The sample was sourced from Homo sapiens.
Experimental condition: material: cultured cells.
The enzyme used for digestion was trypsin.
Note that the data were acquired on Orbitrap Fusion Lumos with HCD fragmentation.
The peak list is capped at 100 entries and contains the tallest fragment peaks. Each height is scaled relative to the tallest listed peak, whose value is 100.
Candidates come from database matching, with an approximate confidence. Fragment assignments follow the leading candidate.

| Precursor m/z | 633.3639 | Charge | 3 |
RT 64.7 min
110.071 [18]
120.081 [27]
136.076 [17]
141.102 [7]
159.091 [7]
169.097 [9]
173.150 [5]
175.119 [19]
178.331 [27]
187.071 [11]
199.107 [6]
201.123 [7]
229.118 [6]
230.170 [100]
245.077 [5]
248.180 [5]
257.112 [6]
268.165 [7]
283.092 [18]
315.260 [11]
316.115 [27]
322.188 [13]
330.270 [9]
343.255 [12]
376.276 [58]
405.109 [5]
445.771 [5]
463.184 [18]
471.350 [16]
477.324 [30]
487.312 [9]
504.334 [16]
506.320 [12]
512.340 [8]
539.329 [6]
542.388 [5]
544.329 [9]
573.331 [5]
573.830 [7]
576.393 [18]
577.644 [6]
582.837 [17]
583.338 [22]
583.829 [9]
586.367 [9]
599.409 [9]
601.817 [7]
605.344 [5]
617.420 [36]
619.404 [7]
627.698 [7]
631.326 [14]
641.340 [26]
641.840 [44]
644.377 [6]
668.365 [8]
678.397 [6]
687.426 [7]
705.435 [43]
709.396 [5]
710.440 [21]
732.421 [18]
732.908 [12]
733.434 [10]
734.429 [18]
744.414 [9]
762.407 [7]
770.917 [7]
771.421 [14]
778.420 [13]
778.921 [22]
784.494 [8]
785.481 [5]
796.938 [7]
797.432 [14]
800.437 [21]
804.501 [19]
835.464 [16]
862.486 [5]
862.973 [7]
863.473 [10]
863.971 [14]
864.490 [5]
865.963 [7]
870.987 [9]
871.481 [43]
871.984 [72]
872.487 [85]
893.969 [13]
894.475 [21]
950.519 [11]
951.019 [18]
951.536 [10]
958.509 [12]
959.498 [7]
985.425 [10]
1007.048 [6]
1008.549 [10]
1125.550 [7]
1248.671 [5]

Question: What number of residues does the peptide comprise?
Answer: 11 residues in total.

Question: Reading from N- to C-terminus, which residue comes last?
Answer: K = lysine.

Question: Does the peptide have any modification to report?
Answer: Yes. On the peptide: a TMT 6/10/11-plex tag on the N-terminus and a TMT 6/10/11-plex tag on K11.

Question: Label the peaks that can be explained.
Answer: y1 +K[TMT6plex] 376.276, y2 +Q 504.334, y3 +L 617.420, y6 +FED 1008.549, y7²⁺ +R 582.837, y10²⁺ +YID 778.420, b1 +[TMT6plex]-I 343.255, b2 +Y 506.320, b3 +I 619.404, b4 +D 734.429, b5²⁺ +R 445.771, b7²⁺ +FE 583.829, b8²⁺ +D 641.340, y2-NH3 487.312, y3-H2O 599.409, y7-H2O²⁺ 573.830, a1 315.260, precursor-NH3³⁺ 627.698, immonium F 120.081, immonium Y 136.076, tag ion 230.170, y7²⁺ isotope 583.338, y10²⁺ isotope 778.921

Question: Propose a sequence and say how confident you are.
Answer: [TMT6plex]-IYIDRFEDLQK[TMT6plex]
Est. probability: 99%
Not ruled out: none close

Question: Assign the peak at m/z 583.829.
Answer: m/z 583.829 is assigned as b7²⁺, that is, the first 7 residues (IYIDRFE), charge 2+.

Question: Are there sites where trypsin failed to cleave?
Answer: 1 missed: after R5.

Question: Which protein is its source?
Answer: ARL14 effector protein (ARL14EP, Q8N8R7), residues 63 to 73.